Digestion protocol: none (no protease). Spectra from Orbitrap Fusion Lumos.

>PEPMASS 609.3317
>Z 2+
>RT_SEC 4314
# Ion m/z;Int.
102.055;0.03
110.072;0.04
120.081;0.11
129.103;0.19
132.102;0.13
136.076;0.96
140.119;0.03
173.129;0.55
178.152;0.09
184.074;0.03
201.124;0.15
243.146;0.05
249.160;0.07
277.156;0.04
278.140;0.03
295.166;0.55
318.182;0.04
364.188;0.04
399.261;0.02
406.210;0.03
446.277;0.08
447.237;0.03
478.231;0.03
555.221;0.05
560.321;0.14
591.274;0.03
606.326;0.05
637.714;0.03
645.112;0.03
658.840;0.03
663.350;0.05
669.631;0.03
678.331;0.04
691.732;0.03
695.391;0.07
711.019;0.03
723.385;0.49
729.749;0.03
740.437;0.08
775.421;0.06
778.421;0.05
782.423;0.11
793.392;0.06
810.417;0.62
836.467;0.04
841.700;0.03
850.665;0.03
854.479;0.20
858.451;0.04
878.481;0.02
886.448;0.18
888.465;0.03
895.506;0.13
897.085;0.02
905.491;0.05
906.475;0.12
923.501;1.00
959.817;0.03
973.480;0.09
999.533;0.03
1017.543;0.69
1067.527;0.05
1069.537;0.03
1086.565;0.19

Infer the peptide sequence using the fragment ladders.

The precursor is at m/z 609.3317, its charge is 2+, and its neutral mass is 1216.649 Da.

Here is the y series, read from the C-terminus and starting from water plus a proton (19.018):
y1 132.102: +113.084 = L/I
y2 295.166: +163.064 = Y
y 740.437: +445.271 = a gap of unknown composition
y 854.479: +114.042 = N
y 1017.543: +163.064 = Y
Gap between the last y ion and the whole peptide (MH+): 200.11 = a gap that fits L/I + S, or T + V (order open)

b series, read from the N-terminus, starting from a proton (1.007):
b2 201.124: +200.117 = a gap that fits L/I + S, or T + V (order open)
b3 364.188: +163.064 = Y
b4 478.231: +114.043 = N
b5 606.326: +128.095 = K
b6 663.350: +57.024 = G
b7 810.417: +147.067 = F
b8 923.501: +113.084 = L/I
b9 1086.565: +163.064 = Y
End of the b ladder to MH+ - H2O: 113.08 = L/I

Result: [200.117]YNKGFLYL, incomplete where a mass is shown. Leu and Ile weigh the same, so both are written L.

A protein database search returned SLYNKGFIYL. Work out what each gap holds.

200.117: SL, 200.116 by calculation
Peptide mass: 1216.649 Da (calculated).

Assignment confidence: high
Interpreted peaks:
imm(F) 120.081
y1 132.102
imm(Y) 136.076
a2 173.129
b2 201.124
int NK 243.146
y2-18 277.156
y2 295.166
int GFI 318.182
b3 364.188
int YNK 406.210
int KGFI 446.277
int NKGF 447.237
b4 478.231
b5 606.326
b6 663.350
y6 740.437
a7 782.423
b7-17 793.392
b7 810.417
y7 854.479
a8 895.506
b8-18 905.491
b8-17 906.475
b8 923.501
y8 1017.543
b9-17 1069.537
b9 1086.565